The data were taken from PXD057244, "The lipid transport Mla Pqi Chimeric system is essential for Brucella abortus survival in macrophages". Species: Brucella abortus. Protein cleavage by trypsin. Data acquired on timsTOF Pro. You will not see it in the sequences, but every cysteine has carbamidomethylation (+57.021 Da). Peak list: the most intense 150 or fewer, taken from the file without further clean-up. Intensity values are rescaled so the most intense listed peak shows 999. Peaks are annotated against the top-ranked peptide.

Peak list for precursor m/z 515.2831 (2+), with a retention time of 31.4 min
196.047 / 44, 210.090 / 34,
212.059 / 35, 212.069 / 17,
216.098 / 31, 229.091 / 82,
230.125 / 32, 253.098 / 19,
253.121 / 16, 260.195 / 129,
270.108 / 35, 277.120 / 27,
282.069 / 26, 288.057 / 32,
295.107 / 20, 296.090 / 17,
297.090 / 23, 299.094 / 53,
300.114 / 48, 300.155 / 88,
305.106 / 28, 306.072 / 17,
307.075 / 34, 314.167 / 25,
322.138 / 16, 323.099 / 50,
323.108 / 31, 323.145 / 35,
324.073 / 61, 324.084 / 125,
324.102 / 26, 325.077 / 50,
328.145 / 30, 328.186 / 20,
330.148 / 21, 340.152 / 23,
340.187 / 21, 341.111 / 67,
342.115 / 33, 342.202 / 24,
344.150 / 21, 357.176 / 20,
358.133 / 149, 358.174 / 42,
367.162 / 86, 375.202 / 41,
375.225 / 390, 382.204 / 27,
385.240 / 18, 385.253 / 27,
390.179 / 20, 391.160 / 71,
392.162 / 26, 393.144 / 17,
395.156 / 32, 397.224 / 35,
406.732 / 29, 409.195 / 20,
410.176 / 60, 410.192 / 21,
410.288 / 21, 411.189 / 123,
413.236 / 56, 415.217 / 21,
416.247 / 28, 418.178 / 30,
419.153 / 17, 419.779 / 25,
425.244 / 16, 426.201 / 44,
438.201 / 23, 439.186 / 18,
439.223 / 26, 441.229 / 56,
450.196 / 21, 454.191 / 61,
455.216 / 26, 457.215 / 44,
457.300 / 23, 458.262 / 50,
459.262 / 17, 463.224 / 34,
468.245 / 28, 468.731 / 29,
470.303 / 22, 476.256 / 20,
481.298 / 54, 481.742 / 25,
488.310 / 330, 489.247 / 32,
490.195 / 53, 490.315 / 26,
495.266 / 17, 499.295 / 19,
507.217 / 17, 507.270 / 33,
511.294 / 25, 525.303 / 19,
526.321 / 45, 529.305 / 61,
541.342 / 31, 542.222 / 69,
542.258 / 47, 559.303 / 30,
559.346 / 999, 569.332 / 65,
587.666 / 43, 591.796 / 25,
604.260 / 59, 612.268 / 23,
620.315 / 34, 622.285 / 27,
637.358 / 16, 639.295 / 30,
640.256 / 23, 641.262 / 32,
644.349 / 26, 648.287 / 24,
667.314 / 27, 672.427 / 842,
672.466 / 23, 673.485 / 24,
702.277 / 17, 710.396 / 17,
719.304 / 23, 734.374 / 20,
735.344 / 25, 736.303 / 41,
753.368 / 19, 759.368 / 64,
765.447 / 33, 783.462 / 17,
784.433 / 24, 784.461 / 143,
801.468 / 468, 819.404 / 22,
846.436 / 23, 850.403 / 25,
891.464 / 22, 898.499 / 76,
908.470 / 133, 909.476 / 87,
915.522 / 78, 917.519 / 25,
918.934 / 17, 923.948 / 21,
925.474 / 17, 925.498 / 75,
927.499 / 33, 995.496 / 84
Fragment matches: 559.346: y5, 672.427: y6, 801.468: y7, 375.225: y3, 488.310: y4, 358.133: b3, 260.195: y2, 300.155: int(ALD), 229.091: b2, 915.522: y8, 898.499: y8-NH3, 341.111: b3-NH3, 454.191: b4-NH3, 458.262: y8²⁺, 542.258: b5, 342.115: b3-NH3 isotope, 541.342: y5-H2O, 342.202: int(LDL), 784.433: y7-NH3, 470.303: y4-H2O, 330.148: a3, 357.176: int(NEL), 783.462: y7-H2O, 212.069: b2-NH3
Putative peptide: NNELALDLK
Probability correct: 99%
Calculated mass: 1028.5502 Da | Matched intensity: 48% | Order not shown by the fragments: L8-K9